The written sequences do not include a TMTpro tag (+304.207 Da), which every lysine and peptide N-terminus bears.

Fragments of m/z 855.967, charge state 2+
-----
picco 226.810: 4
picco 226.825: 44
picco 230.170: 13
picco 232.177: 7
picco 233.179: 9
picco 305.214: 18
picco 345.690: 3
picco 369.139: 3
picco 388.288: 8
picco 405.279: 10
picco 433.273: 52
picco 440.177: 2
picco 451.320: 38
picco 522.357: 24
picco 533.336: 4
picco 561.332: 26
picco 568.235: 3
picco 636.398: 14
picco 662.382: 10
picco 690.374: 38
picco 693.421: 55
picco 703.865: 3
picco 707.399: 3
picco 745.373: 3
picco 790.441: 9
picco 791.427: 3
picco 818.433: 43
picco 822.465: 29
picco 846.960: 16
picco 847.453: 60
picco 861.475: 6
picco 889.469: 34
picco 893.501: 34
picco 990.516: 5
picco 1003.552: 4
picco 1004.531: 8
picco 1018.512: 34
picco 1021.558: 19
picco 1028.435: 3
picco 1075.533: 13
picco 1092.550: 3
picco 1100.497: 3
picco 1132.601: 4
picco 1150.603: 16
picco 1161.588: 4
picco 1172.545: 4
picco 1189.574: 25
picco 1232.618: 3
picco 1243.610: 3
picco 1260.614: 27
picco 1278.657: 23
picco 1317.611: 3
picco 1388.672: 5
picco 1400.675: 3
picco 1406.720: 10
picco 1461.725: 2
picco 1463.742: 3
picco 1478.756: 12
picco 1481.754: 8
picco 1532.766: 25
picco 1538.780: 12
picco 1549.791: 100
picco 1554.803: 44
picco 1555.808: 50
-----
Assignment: QQEQAEGNAK 0.99
Modifications: only the fixed ones | Calculated monoisotopic mass: 1709.9194 Da | Explained intensity: 64% | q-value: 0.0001 | Organism: Bdellovibrio bacteriovorus | Observed mass: 1709.919 Da
Fragment annotation:
mz,ion
847.453,precursor-17^2
693.421,y4
433.273,b1
818.433,b4
451.320,y1
690.374,b3
1018.512,b6
889.469,b5
893.501,y6
822.465,y5
1260.614,b9
561.332,b2
1189.574,b8
522.357,y2
1278.657,y9
1021.558,y7
305.214,tag ion
846.960,precursor-18^2
1150.603,y8
636.398,y3
1075.533,b7
662.382,a3
405.279,a1
790.441,a4
1004.531,y7-17
861.475,a5
990.516,a6
1161.588,a8
1132.601,y8-18
1003.552,y7-18
533.336,a2
1172.545,b8-17
1232.618,a9

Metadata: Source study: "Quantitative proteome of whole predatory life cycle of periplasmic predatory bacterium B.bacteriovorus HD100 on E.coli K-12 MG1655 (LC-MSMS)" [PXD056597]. The sample comes from Bdellovibrio bacteriovorus HD100. Sample conditions: strain: HD100 and K-12 MG1655; material: cell pellet; genotype: wild type; medium: Ca/HEPES buffer. The protein sample was treated with trypsin for digestion. Analysis was carried out on Orbitrap Fusion Lumos.